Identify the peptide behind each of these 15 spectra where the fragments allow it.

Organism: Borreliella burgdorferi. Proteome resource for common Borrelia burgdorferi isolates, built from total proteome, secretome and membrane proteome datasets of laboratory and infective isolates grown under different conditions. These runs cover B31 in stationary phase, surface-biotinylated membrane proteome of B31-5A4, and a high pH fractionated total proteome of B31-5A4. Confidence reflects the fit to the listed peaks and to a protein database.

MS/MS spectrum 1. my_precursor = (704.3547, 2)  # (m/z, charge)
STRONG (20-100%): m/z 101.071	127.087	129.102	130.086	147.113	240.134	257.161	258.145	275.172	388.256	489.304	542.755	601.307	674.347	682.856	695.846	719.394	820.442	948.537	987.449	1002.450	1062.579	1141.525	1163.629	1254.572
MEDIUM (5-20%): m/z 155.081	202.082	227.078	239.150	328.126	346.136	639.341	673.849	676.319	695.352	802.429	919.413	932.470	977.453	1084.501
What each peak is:
101.071  Q immonium
129.102  y(1)-H2O
130.086  y(1)-NH3
147.113  y(1)
257.161  y(2)-H2O
258.145  y(2)-NH3
275.172  y(2)
388.256  y(3)
489.304  y(4)
695.352  parent-H2O++
695.846  parent-NH3++
719.394  y(6)
802.429  y(7)-H2O
820.442  y(7)
948.537  y(8)
1062.579  y(9)
1163.629  y(10)
Best candidate: (+42.01)-SN(+0.98)TNKTTETLQK, probability 98%
Modifications: acetylation on the N-terminus and deamidation on N2
Chemical formula: C57H98N16O25
Observed mass: 1406.695 Da

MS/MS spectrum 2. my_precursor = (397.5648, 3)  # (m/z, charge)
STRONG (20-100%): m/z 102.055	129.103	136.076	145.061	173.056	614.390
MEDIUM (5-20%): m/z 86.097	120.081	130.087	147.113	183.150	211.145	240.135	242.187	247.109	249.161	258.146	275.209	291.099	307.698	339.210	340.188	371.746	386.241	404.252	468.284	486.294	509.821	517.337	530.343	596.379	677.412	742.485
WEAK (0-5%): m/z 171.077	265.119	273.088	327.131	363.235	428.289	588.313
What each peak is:
86.097  L/I immonium
102.055  E immonium
129.103  y(1)-H2O
130.087  y(1)-NH3
136.076  Y immonium
147.113  y(1)
183.150  internal-PI-CO
211.145  internal-PI
240.135  internal-EK-H2O
242.187  internal-LK
258.146  internal-EK
275.209  y(2)
307.698  y(5)++
340.188  internal-PIE
363.235  y(6)-NH3++
371.746  y(6)++
386.241  y(3)-H2O
404.252  y(3)
428.289  y(7)++
468.284  internal-KPIE
509.821  y(8)++
517.337  y(4)
596.379  y(5)-H2O
614.390  y(5)
742.485  y(6)
Best candidate: (+42.01)-EYLKPIEKK selected as M+1, probability 99%
Modifications: acetylation on the N-terminus
Chemical formula: C56H92N12O16
Observed mass: 1189.673 Da (M+1 peak)

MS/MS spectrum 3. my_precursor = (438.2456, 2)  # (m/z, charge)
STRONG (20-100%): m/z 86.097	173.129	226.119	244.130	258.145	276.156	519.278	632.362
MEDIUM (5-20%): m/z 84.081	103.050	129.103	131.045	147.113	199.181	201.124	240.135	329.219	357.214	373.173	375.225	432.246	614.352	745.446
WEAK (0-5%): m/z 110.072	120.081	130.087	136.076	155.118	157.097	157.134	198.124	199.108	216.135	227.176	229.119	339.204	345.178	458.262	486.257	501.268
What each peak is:
84.081  K-NH3 immonium
86.097  L/I immonium
129.103  y(1)-H2O
130.087  y(1)-NH3
147.113  y(1)
157.097  internal-GV
173.129  internal-LS-CO
199.181  internal-LL-CO
201.124  internal-LS
226.119  internal-SGV-H2O
227.176  internal-LL
229.119  internal-VE
244.130  internal-SGV
258.145  y(2)-H2O
276.156  y(2)
357.214  y(3)-H2O
373.173  internal-SGVE
375.225  y(3)
432.246  y(4)
501.268  y(5)-H2O
519.278  y(5)
614.352  y(6)-H2O
632.362  y(6)
745.446  y(7)
Best candidate: (+42.01)-SLLSGVEK selected as M+1, probability 90%
Modifications: acetylation on the N-terminus
Chemical formula: C38H67N9O14
Observed mass: 874.477 Da (M+1 peak)

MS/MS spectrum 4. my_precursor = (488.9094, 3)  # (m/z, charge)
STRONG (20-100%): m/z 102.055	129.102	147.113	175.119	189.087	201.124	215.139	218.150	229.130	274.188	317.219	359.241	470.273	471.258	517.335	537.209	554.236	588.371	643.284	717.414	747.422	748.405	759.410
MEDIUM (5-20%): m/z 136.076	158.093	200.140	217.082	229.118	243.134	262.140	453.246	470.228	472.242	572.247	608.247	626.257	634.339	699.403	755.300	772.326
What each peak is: no ion series assigned
Best candidate: no reliable match
Observed mass: 1463.706 Da

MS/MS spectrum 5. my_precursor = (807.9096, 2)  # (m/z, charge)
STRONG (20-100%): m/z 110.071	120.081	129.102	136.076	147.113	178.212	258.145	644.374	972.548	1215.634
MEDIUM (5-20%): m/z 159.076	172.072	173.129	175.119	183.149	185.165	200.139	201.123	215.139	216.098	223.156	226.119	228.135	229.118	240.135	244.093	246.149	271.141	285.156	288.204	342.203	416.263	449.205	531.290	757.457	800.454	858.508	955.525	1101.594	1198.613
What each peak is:
175.119  y(1)
342.203  internal-ILD
416.263  y(3)
531.290  y(4)
644.374  y(5)
757.457  y(6)
858.508  y(7)
955.525  y(8)-NH3
972.548  y(8)
1101.594  y(9)
1198.613  y(10)-NH3
1215.634  y(10)
Best candidate: (+42.01)-INENENTILDLQR selected as M+1, probability 85%; or (+42.01)-IN(+0.98)ENENTILDLQR, probability 10%
Modifications: acetylation on the N-terminus
Chemical formula: C67H112N20O26
Observed mass: 1613.805 Da (M+1 peak)

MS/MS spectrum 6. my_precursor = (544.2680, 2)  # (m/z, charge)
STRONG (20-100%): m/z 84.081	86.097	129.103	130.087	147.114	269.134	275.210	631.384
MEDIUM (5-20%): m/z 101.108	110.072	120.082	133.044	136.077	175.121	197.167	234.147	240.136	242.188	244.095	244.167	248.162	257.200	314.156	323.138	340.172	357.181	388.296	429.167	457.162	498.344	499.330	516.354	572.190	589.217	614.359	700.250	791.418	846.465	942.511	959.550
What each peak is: no ion series assigned
Best candidate: no peptide assigned
Observed mass: 1086.521 Da

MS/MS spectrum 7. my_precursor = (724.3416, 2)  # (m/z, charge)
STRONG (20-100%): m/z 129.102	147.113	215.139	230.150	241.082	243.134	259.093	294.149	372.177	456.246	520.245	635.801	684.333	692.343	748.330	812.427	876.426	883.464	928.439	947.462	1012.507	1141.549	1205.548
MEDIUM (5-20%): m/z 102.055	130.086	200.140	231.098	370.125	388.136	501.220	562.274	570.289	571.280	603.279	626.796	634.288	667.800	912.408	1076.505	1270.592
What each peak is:
102.055  E immonium
129.102  y(1)-H2O
130.086  y(1)-NH3
147.113  y(1)
200.140  internal-AK
215.139  a(2)
230.150  y(2)-CH4SO
231.098  internal-EE-CO
241.082  internal-EE-H2O
243.134  b(2)
259.093  internal-EE
294.149  y(2)
370.125  internal-EEE-H2O
372.177  b(3)
388.136  internal-EEE
456.246  y(4)-CH4SO
501.220  b(4)
520.245  y(4)
570.289  y(5)-CH4SO
571.280  y(10)-CH4SO++
603.279  y(10)++
634.288  y(5)
635.801  y(11)-CH4SO++
667.800  y(11)++
684.333  y(6)-CH4SO
692.343  parent-CH4SO++
748.330  y(6)
812.427  y(7)-CH4SO
876.426  y(7)
883.464  y(8)-CH4SO
928.439  b(8)
947.462  y(8)
1012.507  y(9)-CH4SO
1076.505  y(9)
1141.549  y(10)-CH4SO
1205.548  y(10)
1270.592  y(11)-CH4SO
Best candidate: IEEEAKNNPEM(+15.99)K, probability 99%
Modifications: oxidation on M11
Chemical formula: C59H98N16O24S
Observed mass: 1446.669 Da

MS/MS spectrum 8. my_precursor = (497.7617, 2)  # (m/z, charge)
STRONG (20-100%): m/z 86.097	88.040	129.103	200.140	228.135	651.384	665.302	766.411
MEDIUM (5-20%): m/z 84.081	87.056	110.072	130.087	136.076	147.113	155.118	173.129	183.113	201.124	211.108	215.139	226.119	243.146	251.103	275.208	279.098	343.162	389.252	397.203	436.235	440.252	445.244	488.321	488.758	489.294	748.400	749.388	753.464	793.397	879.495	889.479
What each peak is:
84.081  K-NH3 immonium
86.097  L/I immonium
87.056  a(1)
88.040  D immonium
129.103  y(1)-H2O
130.087  y(1)-NH3
136.076  Y immonium
147.113  y(1)
200.140  a(2)
211.108  b(2)-NH3
228.135  b(2)
243.146  internal-NK
251.103  internal-DY-CO
275.208  y(2)
279.098  internal-DY
343.162  b(3)
389.252  y(3)
440.252  y(7)++
488.321  y(4)
488.758  parent-NH3++
651.384  y(5)
748.400  y(6)-H2O
749.388  y(6)-NH3
766.411  y(6)
879.495  y(7)
Best candidate: NLDYVNKK selected as M+1, probability 80%; or N(+0.98)LDYVNKK, probability 10%
Observed mass: 993.509 Da (M+1 peak)

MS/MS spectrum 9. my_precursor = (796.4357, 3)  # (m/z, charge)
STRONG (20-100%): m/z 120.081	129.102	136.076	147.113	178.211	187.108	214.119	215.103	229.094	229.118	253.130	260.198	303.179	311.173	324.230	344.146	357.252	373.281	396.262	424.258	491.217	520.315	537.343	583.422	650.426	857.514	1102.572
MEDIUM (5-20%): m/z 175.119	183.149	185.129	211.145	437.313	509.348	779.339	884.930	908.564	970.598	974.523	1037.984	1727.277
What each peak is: no ion series assigned
Best candidate: unknown
Observed mass: 2386.285 Da

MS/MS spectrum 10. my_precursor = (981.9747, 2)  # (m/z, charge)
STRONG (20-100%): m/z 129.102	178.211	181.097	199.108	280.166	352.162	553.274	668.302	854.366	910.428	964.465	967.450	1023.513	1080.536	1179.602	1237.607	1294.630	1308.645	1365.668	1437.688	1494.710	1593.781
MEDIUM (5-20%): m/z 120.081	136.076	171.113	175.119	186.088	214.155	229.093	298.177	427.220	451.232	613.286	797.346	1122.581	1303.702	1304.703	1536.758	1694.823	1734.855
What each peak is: no ion series assigned
Best candidate: unidentified
Observed mass: 1961.935 Da

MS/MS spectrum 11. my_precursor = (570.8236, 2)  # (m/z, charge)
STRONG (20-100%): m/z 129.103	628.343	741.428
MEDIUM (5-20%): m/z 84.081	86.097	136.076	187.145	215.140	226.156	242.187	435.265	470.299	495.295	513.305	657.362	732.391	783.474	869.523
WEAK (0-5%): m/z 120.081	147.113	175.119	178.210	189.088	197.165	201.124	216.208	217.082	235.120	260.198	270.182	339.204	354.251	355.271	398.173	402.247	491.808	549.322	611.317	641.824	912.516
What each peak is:
84.081  K-NH3 immonium
86.097  L/I immonium
175.119  y(1)
242.187  internal-LK
355.271  internal-LKL
402.247  y(3)
435.265  y(7)++
491.808  y(8)++
611.317  y(5)-NH3
628.343  y(5)
741.428  y(6)
869.523  y(7)
Best candidate: (+42.01)-DLKLPENIR selected as M+1, probability 90%
Modifications: acetylation on the N-terminus
Chemical formula: C50H86N14O16
Observed mass: 1139.633 Da (M+1 peak)

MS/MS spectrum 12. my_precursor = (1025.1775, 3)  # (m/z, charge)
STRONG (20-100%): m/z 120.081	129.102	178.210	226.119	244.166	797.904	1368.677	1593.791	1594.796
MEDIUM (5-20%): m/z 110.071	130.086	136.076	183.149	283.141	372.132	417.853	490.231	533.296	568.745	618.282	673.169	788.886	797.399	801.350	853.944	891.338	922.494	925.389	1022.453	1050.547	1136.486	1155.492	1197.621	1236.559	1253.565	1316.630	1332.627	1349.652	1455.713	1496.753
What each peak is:
120.081  F immonium
129.102  y(1)-H2O
130.086  y(1)-NH3
226.119  internal-PQ
244.166  y(2)
283.141  internal-PQG
490.231  b(4)
533.296  y(5)
618.282  b(5)
788.886  y(14)-NH3++
797.399  y(14)++
797.904  y(14)++ isotope
853.944  y(15)++
922.494  y(8)
925.389  b(7)
1050.547  y(9)
1136.486  b(9)-H2O
1197.621  y(10)
1253.565  b(10)
1368.677  y(12)
1496.753  y(13)
1593.791  y(14)
1594.796  y(14) isotope
Best candidate: LDFNQFC(+57.02)QTVILPQGNFQEFLTSTPK selected as M+1, probability 99%
Modifications: carbamidomethylation on C7
Chemical formula: C140H210N34O42S
Observed mass: 3072.511 Da (M+1 peak)

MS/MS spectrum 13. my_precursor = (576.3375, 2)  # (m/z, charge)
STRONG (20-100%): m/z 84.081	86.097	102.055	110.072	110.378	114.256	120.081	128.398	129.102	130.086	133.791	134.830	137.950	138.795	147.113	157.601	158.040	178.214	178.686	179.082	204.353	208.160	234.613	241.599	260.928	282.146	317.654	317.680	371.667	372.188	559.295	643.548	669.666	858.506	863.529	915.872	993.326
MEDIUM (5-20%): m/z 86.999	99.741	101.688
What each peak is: no ion series assigned
Best candidate: none found
Observed mass: 1150.660 Da

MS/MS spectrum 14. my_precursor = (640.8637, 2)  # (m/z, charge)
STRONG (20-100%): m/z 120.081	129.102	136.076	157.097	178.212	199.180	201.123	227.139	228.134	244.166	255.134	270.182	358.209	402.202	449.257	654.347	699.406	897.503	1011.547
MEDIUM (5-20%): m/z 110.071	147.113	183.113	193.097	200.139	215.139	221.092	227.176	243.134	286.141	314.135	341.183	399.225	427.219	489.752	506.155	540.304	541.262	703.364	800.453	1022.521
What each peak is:
129.102  y(1)-H2O
147.113  y(1)
227.139  y(2)-NH3
244.166  y(2)
314.135  internal-PTD
341.183  y(3)-NH3
358.209  y(3)
427.219  internal-PTDL
449.257  y(8)++
540.304  internal-PTDLI
654.347  internal-PTDLIN
699.406  y(6)
800.453  y(7)
897.503  y(8)
1011.547  y(9)
Best candidate: (+42.01)-LLNPTDLINPK selected as M+1, probability 85%; or (+42.01)-LLN(+0.98)PTDLINPK, probability 5%
Modifications: acetylation on the N-terminus
Chemical formula: C58H98N14O18
Observed mass: 1279.713 Da (M+1 peak)

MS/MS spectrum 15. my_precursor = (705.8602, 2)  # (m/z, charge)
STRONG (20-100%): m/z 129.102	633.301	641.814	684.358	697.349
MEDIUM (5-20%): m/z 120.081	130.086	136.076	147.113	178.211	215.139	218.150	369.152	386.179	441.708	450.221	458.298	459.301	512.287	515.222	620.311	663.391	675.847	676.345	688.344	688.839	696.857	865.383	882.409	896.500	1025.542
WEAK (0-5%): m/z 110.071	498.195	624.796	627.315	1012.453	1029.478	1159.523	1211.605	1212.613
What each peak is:
120.081  F immonium
129.102  y(1)-H2O
130.086  y(1)-NH3
147.113  y(1)
218.150  y(2)
512.287  y(4)
627.315  b(5)
896.500  y(7)
1025.542  y(8)
1211.605  y(10)
1212.613  y(10) isotope
Best candidate: (+42.01)-RADEIRDFFAK selected as M+1, probability 90%
Modifications: acetylation on the N-terminus
Chemical formula: C63H96N18O19
Observed mass: 1409.706 Da (M+1 peak)